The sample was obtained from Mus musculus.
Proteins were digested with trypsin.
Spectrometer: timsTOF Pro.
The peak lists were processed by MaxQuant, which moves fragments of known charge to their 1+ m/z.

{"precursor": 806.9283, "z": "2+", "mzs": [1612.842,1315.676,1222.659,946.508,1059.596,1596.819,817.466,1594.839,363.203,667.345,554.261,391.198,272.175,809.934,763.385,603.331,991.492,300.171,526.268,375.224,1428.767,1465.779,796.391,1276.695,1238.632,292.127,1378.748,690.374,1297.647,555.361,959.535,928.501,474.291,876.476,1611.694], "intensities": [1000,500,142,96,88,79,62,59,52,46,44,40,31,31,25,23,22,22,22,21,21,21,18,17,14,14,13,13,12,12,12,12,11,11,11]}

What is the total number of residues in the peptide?
Residues: 13.

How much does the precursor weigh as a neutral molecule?
It comes to 1611.842 Da, via (m/z − 1.00728) × 2.

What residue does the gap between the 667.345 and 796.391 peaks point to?
The residue matching the gap of 129.046 is glutamate (E), residue mass 129.043.

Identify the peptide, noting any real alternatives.
FSGVYLEK[hydroxyisobutyryl]EVVEK (high)

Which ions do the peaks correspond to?
292.127 b3 | 363.203 a4 | 375.224 y3 | 391.198 b4 | 474.291 y4 | 526.268 a5 | 554.261 b5 | 603.331 y5 | 667.345 b6 | 796.391 b7 | 817.466 y6 | 928.501 y7-18 | 946.508 y7 | 1059.596 y8 | 1222.659 y9 | 1238.632 b10 | 1378.748 y11 | 1465.779 y12 | 1612.842 prec

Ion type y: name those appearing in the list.
y3, y4, y5, y6, y7, y8, y9, y11 and y12.

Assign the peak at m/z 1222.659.
The peak at m/z 1222.659 is assigned to y9, which represents the last 9 residues (YLEKEVVEK), charge 1+.